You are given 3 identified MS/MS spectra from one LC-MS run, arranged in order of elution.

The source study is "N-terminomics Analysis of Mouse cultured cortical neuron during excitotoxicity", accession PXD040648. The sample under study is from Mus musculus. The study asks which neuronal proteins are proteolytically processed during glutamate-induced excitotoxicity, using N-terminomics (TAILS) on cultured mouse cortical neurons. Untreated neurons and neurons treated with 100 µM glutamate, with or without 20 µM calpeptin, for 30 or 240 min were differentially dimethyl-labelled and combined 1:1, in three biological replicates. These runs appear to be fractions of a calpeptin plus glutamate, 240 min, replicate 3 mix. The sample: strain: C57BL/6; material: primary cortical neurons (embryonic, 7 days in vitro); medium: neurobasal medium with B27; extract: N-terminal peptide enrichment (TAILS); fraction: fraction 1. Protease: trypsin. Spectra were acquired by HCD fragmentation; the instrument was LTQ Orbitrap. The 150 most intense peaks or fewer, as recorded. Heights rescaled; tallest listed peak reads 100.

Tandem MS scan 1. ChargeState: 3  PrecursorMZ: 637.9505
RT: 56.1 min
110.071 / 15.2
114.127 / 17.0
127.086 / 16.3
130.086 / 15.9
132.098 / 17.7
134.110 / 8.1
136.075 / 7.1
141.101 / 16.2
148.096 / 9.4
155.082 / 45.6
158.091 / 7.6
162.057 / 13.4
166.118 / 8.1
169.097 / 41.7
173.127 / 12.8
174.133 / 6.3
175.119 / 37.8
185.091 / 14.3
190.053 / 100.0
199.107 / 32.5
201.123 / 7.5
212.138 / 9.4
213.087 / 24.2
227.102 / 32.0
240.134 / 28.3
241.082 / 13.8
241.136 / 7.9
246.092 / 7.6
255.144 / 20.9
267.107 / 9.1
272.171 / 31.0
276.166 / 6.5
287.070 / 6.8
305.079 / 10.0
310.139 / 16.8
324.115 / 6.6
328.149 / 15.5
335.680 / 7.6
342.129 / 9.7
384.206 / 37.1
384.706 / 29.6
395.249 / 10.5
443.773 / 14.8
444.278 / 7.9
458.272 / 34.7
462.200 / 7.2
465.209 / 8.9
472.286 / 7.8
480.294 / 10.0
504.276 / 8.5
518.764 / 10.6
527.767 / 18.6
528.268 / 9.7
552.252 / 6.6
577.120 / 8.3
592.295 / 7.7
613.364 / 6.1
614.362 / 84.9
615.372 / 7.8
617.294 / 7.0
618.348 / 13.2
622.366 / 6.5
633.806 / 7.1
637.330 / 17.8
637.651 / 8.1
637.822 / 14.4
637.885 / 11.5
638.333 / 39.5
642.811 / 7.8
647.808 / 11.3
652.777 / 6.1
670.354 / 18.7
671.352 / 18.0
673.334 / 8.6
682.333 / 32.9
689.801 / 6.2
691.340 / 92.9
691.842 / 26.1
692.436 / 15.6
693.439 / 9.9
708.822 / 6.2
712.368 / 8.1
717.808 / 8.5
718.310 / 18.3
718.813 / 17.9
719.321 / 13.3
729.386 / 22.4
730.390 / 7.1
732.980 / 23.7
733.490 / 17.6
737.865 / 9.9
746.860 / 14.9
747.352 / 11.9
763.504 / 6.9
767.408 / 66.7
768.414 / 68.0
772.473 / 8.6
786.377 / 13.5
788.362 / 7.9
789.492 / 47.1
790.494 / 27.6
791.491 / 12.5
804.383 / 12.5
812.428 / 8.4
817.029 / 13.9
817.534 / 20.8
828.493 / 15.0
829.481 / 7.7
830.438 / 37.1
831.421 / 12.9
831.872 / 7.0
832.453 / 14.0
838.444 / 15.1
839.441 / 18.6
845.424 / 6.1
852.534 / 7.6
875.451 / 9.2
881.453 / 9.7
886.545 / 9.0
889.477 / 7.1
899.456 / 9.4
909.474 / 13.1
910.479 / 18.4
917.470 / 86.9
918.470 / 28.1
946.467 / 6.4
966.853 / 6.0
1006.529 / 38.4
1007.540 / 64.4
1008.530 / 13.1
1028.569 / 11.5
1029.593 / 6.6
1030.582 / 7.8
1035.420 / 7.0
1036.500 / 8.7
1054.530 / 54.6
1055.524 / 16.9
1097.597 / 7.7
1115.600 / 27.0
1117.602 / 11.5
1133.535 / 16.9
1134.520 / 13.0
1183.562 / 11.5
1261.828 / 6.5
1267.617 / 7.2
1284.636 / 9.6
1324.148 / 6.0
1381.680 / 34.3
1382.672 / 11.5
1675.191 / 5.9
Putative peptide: (+42.01)-M(+15.99)DPEPTEHSTDGVSVPR [99%]
Monoisotopic mass: 1910.8316 Da | Backbone bonds with an ion: 13 of 16 | Protein match: Isoform 2 of Amino acid transporter heavy chain SLC3A2 (Slc3a2, P10852-2) | Residues whose order the peaks leave open: P3-E4, G12-V13, S14-V15
Ions assigned: 190.053 = b1, 691.340 = y13++, 917.470 = y9, 614.362 = y6, 1054.530 = y10, 175.119 = y1, 830.438 = y8, 458.272 = y4, 1381.680 = y13, 682.333 = y13-H2O++, 199.107 = internal-PT, 227.102 = internal-PE, 272.171 = y2, 918.470 = y9 isotope, 691.842 = y13++ isotope, 213.087 = internal-DP, 729.386 = y7, 255.144 = y2-NH3, 527.767 = y10++, 310.139 = internal-EPT-H2O, 328.149 = internal-EPT, 110.071 = imm(H), 746.860 = y14-H2O++, 185.091 = internal-DP-CO, 241.082 = b2-CH4SO, 162.057 = a1, 804.383 = y15++, 747.352 = y14-NH3++, 1382.672 = y13 isotope, 1183.562 = y11, 518.764 = y10-H2O++, 305.079 = b2, 528.268 = y10++ isotope, 342.129 = internal-DPE, 899.456 = y9-H2O, 267.107 = internal-EH, 465.209 = internal-PTEH, 812.428 = y8-H2O, 712.368 = y7-NH3, 642.811 = y12++, 592.295 = y11++, 158.091 = y1-NH3, 730.390 = y7 isotope, 633.806 = y12-H2O++, 287.070 = b2-H2O
Another precursor seems to contribute: GPLPAAPPTAPER, charge 2, m/z 637.35; its peaks: 155.082 = b2, 670.354 = y6, 767.408 = y7, 838.444 = y8, 909.474 = y9, 1006.529 = y10

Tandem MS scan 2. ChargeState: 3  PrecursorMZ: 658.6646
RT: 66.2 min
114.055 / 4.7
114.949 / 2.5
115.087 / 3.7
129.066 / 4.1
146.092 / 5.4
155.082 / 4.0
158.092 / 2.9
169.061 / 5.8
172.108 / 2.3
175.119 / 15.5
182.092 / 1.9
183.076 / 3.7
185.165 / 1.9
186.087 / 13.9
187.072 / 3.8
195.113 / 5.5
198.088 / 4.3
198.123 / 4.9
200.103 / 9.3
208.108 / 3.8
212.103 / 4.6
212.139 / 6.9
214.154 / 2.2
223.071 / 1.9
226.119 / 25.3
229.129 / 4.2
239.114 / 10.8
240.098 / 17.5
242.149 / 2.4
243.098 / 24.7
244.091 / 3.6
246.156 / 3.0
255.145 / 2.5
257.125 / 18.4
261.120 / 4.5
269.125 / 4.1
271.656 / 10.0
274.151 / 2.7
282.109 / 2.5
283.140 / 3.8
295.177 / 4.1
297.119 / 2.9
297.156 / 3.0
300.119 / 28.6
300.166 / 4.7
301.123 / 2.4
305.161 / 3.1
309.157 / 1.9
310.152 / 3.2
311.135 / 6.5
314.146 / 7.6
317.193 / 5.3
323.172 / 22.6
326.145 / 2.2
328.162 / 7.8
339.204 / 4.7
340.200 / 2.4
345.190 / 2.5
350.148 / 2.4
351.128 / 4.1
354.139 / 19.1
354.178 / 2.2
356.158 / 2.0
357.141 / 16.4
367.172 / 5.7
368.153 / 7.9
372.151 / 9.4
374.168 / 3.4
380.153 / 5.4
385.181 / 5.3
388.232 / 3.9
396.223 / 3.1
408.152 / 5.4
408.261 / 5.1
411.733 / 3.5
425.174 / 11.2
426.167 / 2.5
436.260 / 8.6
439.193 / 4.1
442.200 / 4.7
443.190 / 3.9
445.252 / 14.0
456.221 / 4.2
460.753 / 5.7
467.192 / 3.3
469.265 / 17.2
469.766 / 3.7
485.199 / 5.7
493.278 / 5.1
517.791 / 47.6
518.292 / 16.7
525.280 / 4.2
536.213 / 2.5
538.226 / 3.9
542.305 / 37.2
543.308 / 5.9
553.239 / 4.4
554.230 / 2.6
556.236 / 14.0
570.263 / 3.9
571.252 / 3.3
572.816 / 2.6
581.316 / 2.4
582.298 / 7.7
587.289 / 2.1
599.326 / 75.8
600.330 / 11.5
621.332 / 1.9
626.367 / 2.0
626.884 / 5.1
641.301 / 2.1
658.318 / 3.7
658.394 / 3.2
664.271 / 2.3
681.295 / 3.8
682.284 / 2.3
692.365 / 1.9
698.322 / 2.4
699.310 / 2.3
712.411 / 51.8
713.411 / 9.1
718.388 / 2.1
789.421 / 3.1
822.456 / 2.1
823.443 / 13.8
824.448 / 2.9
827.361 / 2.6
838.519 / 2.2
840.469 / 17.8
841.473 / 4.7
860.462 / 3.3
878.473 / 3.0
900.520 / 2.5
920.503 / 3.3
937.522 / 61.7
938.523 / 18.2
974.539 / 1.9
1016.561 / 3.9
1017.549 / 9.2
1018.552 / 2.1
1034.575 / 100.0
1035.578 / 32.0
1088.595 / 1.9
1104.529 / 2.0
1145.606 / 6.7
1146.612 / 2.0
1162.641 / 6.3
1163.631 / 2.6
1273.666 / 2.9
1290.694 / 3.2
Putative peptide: (+42.01)-AEGGQAQQQPPQLGPGAAAR [99%]
Monoisotopic mass: 1972.9715 Da | Backbone bonds with an ion: 19 of 19 | Protein match: RNA binding protein fox-1 homolog 2 (Rbfox2, Q8BP71) | Residues whose order the peaks leave open: none
Ions assigned: 1034.575 = y11, 599.326 = y7, 937.522 = y10, 712.411 = y8, 517.791 = y11++, 542.305 = y6, 1035.578 = y11 isotope, 300.119 = b3, 226.119 = internal-QP, 243.098 = b2, 323.172 = internal-QPP, 257.125 = internal-QQ, 938.523 = y10 isotope, 840.469 = y9, 469.265 = y10++, 518.292 = y11++ isotope, 357.141 = b4, 175.119 = y1, 556.236 = b6, 445.252 = y5, 186.087 = internal-GQ, 823.443 = y9-NH3, 600.330 = y7 isotope, 271.656 = y6++, 372.151 = internal-EGGQ, 200.103 = internal-QA, 1017.549 = y11-NH3, 713.411 = y8 isotope, 328.162 = internal-QAQ, 582.298 = y7-NH3, 314.146 = internal-GGQA, 1145.606 = y12-NH3, 1162.641 = y12, 543.308 = y6 isotope, 169.061 = internal-EG-H2O, 460.753 = y10-NH3++, 485.199 = b5, 195.113 = internal-PP, 317.193 = y3, 385.181 = internal-QQQ, 493.278 = internal-PPQLG, 198.123 = internal-QP-CO, 300.166 = y7++, 841.473 = y9 isotope, 339.204 = internal-PQL, 114.055 = b1, 212.103 = internal-GPG, 456.221 = internal-QAQQ, 525.280 = y6-NH3, 229.129 = y2-NH3, 129.066 = internal-GA, 155.082 = internal-GP, 388.232 = y4, 538.226 = b6-H2O, 283.140 = internal-GPGA, 187.072 = internal-EG, 469.766 = y10++ isotope, 244.091 = internal-EGG, 467.192 = b5-H2O, 920.503 = y10-NH3, 1290.694 = y13, 396.223 = internal-PQLG, 297.156 = internal-PGAA, 246.156 = y2, 1273.666 = y13-NH3, 158.092 = y1-NH3, 824.448 = y9-NH3 isotope, 282.109 = b3-H2O, 242.149 = internal-QL, 301.123 = b3 isotope, 172.108 = internal-QA-CO, 354.178 = internal-QQP, 214.154 = internal-QL-CO, 1018.552 = y11-NH3 isotope, 1146.612 = y12-NH3 isotope

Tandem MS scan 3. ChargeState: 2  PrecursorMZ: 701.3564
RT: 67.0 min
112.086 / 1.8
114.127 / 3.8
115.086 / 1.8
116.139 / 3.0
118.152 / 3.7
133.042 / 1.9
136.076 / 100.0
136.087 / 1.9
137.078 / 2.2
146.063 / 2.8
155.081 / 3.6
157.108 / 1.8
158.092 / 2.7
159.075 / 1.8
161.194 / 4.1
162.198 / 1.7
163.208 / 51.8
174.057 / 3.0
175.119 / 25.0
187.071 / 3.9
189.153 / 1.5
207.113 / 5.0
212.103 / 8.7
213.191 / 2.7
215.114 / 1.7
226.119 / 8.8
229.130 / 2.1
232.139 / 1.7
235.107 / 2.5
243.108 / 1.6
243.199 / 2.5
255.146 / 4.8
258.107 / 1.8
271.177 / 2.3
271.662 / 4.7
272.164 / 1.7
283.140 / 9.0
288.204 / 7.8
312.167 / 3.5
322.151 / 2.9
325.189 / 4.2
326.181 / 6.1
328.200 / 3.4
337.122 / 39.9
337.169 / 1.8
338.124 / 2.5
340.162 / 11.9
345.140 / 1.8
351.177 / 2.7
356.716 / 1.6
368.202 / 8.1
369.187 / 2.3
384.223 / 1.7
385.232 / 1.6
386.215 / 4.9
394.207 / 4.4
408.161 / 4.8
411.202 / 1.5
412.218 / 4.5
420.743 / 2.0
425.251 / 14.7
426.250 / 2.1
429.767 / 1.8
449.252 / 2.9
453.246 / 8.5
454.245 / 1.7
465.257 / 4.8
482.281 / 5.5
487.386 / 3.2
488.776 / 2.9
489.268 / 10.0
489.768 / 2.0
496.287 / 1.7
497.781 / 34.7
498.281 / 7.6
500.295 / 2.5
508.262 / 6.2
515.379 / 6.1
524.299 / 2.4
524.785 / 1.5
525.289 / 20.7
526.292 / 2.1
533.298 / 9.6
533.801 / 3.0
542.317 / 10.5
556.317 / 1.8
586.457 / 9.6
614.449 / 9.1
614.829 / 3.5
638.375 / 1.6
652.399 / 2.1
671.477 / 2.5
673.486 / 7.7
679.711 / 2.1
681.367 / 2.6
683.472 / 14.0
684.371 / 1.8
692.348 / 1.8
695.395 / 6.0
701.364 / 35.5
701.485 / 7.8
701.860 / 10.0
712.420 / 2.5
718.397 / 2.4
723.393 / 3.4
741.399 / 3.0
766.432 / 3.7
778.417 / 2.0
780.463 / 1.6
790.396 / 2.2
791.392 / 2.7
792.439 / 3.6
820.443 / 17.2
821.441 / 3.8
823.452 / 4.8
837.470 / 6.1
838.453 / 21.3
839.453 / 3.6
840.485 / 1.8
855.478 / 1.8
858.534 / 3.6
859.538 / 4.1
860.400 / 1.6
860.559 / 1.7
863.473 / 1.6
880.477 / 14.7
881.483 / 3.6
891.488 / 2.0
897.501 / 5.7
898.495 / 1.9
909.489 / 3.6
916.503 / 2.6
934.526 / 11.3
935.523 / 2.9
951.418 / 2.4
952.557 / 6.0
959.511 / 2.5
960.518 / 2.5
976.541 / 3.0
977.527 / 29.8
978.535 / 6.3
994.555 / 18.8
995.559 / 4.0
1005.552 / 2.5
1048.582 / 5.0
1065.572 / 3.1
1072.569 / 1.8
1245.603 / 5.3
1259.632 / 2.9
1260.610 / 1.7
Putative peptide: (+42.01)-MYAPGGAGLPGGRR [99%]
Monoisotopic mass: 1400.6983 Da | Backbone bonds with an ion: 8 of 13 | Protein match: Transmembrane protein 127 (Tmem127, Q8BGP5) | Residues whose order the peaks leave open: G6-A7, G8-L9, P10-R13
Ions assigned: 136.076 = imm(Y), 337.122 = b2, 497.781 = y11++, 977.527 = y11-NH3, 175.119 = y1, 525.289 = y5-NH3, 994.555 = y11, 880.477 = y10-NH3, 340.162 = internal-PGGAG, 542.317 = y5, 489.268 = y11-NH3++, 533.298 = y12++, 283.140 = internal-APGG, 226.119 = internal-APG, 212.103 = internal-PGG, 453.246 = internal-PGGAGL, 368.202 = internal-PGGR, 498.281 = y11++ isotope, 978.535 = y11-NH3 isotope, 695.395 = y7-NH3, 897.501 = y10, 207.113 = internal-YA-CO, 823.452 = y9-NH3, 408.161 = b3, 325.189 = internal-GLPG, 995.559 = y11 isotope, 766.432 = y8-NH3, 881.483 = y10-NH3 isotope, 155.081 = internal-PG, 614.829 = y13++, 174.057 = b1, 533.801 = y12++ isotope, 449.252 = y10++, 146.063 = a1, 158.092 = y1-NH3, 712.420 = y7, 338.124 = b2 isotope, 235.107 = internal-YA, 137.078 = imm(Y) isotope, 526.292 = y5-NH3 isotope, 489.768 = y11-NH3++ isotope, 420.743 = y9++, 157.108 = y1-H2O, 112.086 = imm(R-NH3), 692.348 = prec-H2O++, 840.485 = y9, 454.245 = internal-PGGAGL isotope, 243.108 = internal-GGAG, 860.400 = b9, 356.716 = y7++, 638.375 = y6-NH3, 524.785 = y12-NH3++